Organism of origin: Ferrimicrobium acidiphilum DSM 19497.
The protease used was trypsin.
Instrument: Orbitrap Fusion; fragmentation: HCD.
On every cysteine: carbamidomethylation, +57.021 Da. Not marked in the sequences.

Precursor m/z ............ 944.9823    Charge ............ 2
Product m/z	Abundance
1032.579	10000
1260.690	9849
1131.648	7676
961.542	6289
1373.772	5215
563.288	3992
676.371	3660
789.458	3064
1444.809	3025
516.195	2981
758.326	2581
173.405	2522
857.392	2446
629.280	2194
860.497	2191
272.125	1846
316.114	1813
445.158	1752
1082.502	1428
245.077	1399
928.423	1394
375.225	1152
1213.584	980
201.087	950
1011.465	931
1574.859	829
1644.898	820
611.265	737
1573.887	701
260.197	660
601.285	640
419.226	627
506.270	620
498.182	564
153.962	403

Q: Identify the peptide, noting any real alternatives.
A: DEAEALEVATAILGMDIK
Conf.: 0.99

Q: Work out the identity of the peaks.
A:
1032.58 y10
1260.69 y12
1131.65 y11
961.54 y9
1373.77 y13
563.29 y5
676.37 y6
789.46 y7
1444.81 y14
516.20 b5
758.33 b7
857.39 b8
629.28 b6
860.50 y8
272.13 int. AEA
316.11 b3
445.16 b4
1082.50 b11-H2O
245.08 b2
928.42 b9
375.23 y3
1213.58 b12
201.09 int. EA
1011.47 b10-H2O
1644.90 y16
611.27 b6-H2O
260.20 y2
601.29 a6
506.27 y4
498.18 b5-H2O

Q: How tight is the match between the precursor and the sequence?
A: The error is +0.1 ppm relative to the theoretical m/z of 944.9822.

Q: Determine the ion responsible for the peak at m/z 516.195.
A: Identity of m/z 516.195: b5 - the first 5 residues (DEAEA), charge 1+.